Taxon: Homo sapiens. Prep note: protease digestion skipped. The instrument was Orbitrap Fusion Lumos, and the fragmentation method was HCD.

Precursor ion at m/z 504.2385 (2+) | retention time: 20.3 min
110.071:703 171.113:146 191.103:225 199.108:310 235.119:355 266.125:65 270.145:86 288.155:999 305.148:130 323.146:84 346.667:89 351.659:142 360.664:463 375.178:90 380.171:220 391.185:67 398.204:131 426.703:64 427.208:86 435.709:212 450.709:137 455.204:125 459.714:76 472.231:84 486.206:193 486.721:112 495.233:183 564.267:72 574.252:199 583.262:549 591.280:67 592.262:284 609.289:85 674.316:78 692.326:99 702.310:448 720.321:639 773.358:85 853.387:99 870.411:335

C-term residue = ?
A (alanine).

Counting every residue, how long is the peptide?
Residues: 9.

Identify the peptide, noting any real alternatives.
{"HPYGHQPTA": "99%"}

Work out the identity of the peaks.
y2 at 191.103, y3 at 288.155, y7 at 773.358, y8 at 870.411, y8++ at 435.709, b2 at 235.119, b4 at 455.204, b5 at 592.262, b6 at 720.321, b6++ at 360.664, b8++ at 459.714, y3-H2O at 270.145, y4-H2O at 398.204, y8-NH3 at 853.387, y8-H2O++ at 426.703, b3-H2O at 380.171, b5-H2O at 574.252, b6-H2O at 702.310, b6-H2O++ at 351.659, b8-H2O++ at 450.709, a4 at 427.208, a5 at 564.267, a6 at 692.326, precursor-H2O++ at 495.233, PT-CO internal at 171.113, PT internal at 199.108, HQ internal at 266.125, GHQ internal at 323.146, YGHQ internal at 486.206, PYGHQ internal at 583.262, H immonium at 110.071

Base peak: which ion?
The ion y3 accounts for m/z 288.155: the last 3 residues (PTA), charge 1+.

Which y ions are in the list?
y2, y3, y7 and y8.

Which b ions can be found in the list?
b2, b4, b5, b6 and b8.

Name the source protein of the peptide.
Serine/threonine-protein kinase SIK3 (SIK3, Q9Y2K2), residues 1152 to 1160.